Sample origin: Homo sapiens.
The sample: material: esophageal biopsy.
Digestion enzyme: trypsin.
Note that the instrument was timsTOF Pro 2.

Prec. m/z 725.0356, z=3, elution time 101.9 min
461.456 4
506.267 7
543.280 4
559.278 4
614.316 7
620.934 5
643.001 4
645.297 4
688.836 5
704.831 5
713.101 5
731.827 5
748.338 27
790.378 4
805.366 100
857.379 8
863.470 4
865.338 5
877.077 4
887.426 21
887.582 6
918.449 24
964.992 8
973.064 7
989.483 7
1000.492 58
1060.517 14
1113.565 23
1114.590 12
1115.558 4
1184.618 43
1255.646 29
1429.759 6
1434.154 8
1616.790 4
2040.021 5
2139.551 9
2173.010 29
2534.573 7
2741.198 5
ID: M[Oxidation]RYVASYLLAALGGN[Deamidated]SSPSAK, probability 0.75
Peak annotations: y6-NH3 (559.278), y8 (748.338), y9 (805.366), y10 (918.449), y11 (989.483), b8 (1000.492), y12 (1060.517), b9 (1113.565), b10 (1184.618), b11 (1255.646)